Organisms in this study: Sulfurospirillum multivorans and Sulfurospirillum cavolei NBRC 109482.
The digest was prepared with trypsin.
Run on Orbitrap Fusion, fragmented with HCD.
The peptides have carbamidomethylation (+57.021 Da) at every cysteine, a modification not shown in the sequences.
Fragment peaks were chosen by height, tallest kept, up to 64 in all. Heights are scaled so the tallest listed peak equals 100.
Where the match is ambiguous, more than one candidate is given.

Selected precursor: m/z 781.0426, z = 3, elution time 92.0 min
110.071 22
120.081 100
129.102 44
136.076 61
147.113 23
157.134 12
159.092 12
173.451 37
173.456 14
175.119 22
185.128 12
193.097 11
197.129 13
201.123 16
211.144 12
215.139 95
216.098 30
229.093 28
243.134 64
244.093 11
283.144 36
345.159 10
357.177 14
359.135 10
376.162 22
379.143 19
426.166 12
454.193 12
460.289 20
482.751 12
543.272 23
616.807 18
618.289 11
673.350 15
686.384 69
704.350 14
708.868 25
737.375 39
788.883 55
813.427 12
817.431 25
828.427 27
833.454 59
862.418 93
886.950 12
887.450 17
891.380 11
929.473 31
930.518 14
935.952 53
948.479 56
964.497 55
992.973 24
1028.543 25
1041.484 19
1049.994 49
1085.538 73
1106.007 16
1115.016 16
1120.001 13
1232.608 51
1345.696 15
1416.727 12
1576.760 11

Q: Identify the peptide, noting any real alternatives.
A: LENNFFCALFHDFPEALTR, probability 0.99

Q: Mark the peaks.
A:
m/z 175.12: y1
m/z 460.29: y4
m/z 686.38: y6
m/z 833.45: y7
m/z 948.48: y8
m/z 1085.54: y9
m/z 543.27: y9(2+)
m/z 1232.61: y10
m/z 616.81: y10(2+)
m/z 1345.70: y11
m/z 673.35: y11(2+)
m/z 1416.73: y12
m/z 708.87: y12(2+)
m/z 1576.76: y13
m/z 788.88: y13(2+)
m/z 862.42: y14(2+)
m/z 935.95: y15(2+)
m/z 992.97: y16(2+)
m/z 1049.99: y17(2+)
m/z 243.13: b2
m/z 357.18: b3
m/z 618.29: b5
m/z 1041.48: y17-17(2+)
m/z 1106.01: y18-17(2+)
m/z 454.19: b4-17
m/z 215.14: a2
m/z 157.13: int. AL-28
m/z 185.13: int. AL
m/z 216.10: int. EN-28
m/z 229.09: int. NN
m/z 244.09: int. EN
m/z 345.16: int. CAL
m/z 376.16: int. NNF
m/z 379.14: int. FCA
m/z 110.07: immonium H
m/z 120.08: immonium F